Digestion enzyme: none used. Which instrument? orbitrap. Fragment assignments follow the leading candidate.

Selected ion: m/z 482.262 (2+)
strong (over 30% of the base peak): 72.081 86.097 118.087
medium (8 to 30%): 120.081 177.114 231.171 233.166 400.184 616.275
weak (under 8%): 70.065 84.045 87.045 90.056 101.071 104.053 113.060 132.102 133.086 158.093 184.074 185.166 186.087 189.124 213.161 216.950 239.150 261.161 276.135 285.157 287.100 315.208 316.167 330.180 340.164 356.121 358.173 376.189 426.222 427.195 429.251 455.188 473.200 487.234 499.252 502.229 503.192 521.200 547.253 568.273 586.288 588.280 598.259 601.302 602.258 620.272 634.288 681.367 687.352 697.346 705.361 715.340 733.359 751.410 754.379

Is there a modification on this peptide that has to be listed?
The answer is no.

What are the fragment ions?
y1 +V (118.087) | y2 +L (231.171) | b2 +FI (261.161) | b3 +D (376.189) | b6 +GGG (547.253) | b7 +S (634.288) | b8 +V (733.359) | y2-H2O (213.161) | b7-H2O (616.275) | b8-H2O (715.340) | a2 (233.166) | a8 (705.361) | int. DGGG (287.100) | imm(V) (72.081) | imm(L/I) (86.097) | imm(F) (120.081)

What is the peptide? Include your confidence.
FIDGGGSVLV - near certain